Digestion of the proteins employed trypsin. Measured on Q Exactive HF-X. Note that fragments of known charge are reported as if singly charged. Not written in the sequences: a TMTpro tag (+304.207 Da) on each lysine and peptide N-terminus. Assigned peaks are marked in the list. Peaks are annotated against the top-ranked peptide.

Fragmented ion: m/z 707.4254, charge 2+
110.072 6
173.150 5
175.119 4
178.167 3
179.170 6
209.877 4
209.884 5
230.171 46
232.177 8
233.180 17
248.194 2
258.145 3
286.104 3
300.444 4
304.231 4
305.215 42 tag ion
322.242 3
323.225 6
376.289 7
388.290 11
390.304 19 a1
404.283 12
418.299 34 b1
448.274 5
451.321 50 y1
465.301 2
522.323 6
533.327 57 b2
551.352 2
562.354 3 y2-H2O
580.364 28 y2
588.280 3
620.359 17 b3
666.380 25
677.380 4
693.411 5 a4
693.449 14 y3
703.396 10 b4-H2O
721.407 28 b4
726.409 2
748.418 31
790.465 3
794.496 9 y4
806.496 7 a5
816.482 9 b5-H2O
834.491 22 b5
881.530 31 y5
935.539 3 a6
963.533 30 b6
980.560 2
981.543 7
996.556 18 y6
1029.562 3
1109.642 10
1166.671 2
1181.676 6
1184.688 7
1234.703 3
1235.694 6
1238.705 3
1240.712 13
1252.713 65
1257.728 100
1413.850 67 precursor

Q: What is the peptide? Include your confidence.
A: LDSTLEK - 99%

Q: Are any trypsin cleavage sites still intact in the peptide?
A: None present.

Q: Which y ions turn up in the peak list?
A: y1, y2, y3, y4, y5 and y6.

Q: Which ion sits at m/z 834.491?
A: m/z 834.491, ion b5, the first 5 residues (LDSTL), charge 1+.